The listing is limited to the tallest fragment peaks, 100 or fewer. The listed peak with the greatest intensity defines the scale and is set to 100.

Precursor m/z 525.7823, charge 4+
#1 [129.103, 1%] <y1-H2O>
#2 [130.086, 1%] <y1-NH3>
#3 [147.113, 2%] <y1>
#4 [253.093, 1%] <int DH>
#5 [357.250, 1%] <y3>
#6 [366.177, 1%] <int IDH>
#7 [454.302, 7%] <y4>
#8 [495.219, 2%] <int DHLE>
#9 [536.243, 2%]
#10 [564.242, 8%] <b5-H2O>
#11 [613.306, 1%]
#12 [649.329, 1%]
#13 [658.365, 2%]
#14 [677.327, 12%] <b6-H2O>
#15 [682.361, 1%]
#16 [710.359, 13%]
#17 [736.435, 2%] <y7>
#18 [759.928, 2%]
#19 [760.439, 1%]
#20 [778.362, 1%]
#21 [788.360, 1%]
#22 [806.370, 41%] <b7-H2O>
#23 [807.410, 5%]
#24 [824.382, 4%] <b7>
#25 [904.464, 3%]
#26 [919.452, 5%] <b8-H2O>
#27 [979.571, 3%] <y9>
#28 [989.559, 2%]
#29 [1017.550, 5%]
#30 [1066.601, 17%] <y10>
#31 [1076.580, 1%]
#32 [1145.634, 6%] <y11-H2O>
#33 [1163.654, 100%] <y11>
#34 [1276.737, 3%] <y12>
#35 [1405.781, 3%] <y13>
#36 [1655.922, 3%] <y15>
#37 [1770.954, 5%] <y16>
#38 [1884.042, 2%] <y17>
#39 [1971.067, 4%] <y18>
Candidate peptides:
* ESIDHLEIPSSRPGQPPLK | 99%
Formula: C92H150N26O30 | Share of listed intensity explained: 85% | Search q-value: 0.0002 | Species: Trichoplusia ni | Stretches of unproven order: H5-L6, S11-R12, P13-Q15, P17-L18

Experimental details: The study's record names Spodoptera frugiperda and Trichoplusia ni. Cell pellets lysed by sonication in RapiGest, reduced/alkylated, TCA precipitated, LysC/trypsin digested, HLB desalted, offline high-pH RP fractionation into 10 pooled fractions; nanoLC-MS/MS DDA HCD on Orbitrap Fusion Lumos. The sample: strain: High Five; material: cells; extract: tryptic peptides, high pH reversed-phase prefractionated; method: MaxQuant Andromeda peak list, HCD FTMS. The digesting enzyme was trypsin. Fragments with a clear isotope pattern were recalculated as singly charged ions.